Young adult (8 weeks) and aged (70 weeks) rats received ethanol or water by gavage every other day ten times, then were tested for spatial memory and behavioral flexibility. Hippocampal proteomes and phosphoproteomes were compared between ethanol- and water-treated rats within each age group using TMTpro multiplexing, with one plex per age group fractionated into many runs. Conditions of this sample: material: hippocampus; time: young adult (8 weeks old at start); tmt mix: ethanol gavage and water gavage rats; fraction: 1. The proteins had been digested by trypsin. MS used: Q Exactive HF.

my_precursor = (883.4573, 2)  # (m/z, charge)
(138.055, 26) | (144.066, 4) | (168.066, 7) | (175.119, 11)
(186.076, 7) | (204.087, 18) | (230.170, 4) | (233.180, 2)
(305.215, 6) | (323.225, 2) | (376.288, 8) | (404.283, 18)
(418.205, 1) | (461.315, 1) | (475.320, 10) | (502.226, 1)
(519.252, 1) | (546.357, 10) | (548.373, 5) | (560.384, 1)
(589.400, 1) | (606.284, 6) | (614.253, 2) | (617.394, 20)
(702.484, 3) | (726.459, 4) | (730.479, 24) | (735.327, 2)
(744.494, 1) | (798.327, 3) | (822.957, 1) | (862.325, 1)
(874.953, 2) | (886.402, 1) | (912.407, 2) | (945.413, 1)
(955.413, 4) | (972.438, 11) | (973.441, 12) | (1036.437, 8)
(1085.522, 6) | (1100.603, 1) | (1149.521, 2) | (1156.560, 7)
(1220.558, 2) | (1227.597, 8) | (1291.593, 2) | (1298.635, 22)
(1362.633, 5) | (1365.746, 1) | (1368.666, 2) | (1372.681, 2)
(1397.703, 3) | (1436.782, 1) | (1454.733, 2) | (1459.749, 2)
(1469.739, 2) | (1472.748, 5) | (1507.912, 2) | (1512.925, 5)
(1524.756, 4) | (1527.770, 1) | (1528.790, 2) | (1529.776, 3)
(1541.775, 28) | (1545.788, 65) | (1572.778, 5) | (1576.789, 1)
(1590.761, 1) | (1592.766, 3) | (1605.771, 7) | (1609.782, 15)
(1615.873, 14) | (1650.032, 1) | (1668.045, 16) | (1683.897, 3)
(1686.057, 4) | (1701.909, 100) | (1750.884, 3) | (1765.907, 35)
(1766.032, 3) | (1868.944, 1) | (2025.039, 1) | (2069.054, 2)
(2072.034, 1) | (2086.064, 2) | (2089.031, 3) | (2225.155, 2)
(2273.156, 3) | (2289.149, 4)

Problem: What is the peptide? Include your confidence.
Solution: [TMTpro]-VAAALPGM[Oxidation]ESTQDR
P(correct): 0.99
Also possible: none in contention

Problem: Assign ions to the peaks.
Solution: 1765.907 (prec), 730.479 (b5), 1298.635 (y13-CH4SO), 617.394 (b4), 404.283 (b1), 973.441 (y9-CH4SO isotope), 972.438 (y9-CH4SO), 175.119 (y1), 546.357 (b3), 475.320 (b2), 1036.437 (y9), 376.288 (a1), 1227.597 (y12-CH4SO), 1156.560 (y11-CH4SO), 305.215 (tag ion), 606.284 (y5), 1085.522 (y10-CH4SO), 1362.633 (y13), 702.484 (a5), 1459.749 (b12-NH3), 1291.593 (y12), 735.327 (y6), 1220.558 (y11), 1149.521 (y10), 589.400 (a4), 502.226 (y4-NH3), 418.205 (y3), 519.252 (y4)

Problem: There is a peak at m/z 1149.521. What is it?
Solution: You are looking at y10 at m/z 1149.521, which corresponds to the last 10 residues (LPGMESTQDR), charge 1+.

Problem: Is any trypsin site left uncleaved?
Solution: Zero.

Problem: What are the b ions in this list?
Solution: b1, b2, b3, b4 and b5.

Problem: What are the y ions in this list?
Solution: y1, y3, y4, y5, y6, y9, y10, y11, y12 and y13.